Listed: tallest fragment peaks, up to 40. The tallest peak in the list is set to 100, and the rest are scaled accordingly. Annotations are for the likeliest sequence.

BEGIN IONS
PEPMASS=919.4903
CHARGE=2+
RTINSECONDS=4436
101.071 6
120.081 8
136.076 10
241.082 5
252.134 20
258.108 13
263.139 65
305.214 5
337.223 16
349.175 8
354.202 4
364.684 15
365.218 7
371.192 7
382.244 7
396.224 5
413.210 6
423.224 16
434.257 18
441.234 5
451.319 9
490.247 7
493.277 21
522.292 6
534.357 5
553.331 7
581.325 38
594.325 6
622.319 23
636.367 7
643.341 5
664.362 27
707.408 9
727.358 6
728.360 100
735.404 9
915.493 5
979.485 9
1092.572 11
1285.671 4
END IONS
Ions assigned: y2 +PF at 263.139, b1 +(tmtpro)-E at 434.257, b2 +F at 581.325, b3 +M(ox) at 728.360, b6 +PPG at 979.485, b7 +L at 1092.572, b3-CH4SO at 664.362, b6-CH4SO at 915.493, b9-CH4SO at 1285.671, a2 at 553.331, internal-PPG at 252.134, internal-QE at 258.108, internal-PPGL at 365.218, internal-LQE at 371.192, internal-PGLQ at 396.224, internal-PPGLQ at 493.277, internal-PPGLQE at 622.319, imm. Q at 101.071, imm. F at 120.081, whole tag at 305.214
Peptide candidates: {"(tmtpro)-EFM(ox)PPGLQELIPF": "99%"}
Mods: a TMTpro tag on the N-terminus and oxidation on M3
Elemental formula: C81[13C]7H133N15[15N]2O23S
Precursor mass error: +0.2 ppm
Backbone bonds with an ion: 6 of 12
Source protein: Serine--tRNA ligase, cytoplasmic (SARS1, P49591)
Location: 458-470
Protein's organism: Homo sapiens
Measured neutral mass: 1836.966 Da

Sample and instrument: In terms of species, the sample is from Homo sapiens. Conditions of this sample: strain: PC3; fraction: 12. Cleaved with trypsin. Fragmentation by HCD; spectra measured on Q Exactive.